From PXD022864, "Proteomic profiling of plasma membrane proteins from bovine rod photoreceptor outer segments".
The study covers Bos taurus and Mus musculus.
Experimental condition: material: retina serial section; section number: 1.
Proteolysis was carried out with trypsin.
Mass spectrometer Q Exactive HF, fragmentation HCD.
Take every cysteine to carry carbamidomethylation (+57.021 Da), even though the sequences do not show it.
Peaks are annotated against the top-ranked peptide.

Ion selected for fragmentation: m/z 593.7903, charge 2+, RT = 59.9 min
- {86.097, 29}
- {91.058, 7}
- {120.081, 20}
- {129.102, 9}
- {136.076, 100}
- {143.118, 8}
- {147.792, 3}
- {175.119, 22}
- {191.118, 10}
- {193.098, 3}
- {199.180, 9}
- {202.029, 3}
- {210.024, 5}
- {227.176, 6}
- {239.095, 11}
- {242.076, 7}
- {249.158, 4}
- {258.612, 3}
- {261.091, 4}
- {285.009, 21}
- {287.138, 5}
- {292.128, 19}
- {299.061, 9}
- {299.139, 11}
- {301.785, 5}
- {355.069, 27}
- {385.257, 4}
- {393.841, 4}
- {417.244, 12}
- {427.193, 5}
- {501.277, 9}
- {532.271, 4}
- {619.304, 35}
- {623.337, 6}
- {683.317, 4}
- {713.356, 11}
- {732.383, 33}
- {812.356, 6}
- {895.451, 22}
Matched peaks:
86.097 → imm L/I
136.076 → imm Y
175.119 → y1
287.138 → y2-NH3
292.128 → b3
417.244 → y3
532.271 → y4
619.304 → y5
732.383 → y6
895.451 → y7
Candidate sequences:
* AGYYLSDLER: 0.99
Modifications: none
Formula: C53H79N13O18
Monoisotopic mass: 1185.5666 Da
Precursor error: -0.5 ppm
Bond coverage: 6 of 9
Observed mass: 1185.566 Da
Cleavage: one end was not made by the enzyme
Residues whose order the peaks leave open: A1-Y3, L8-E9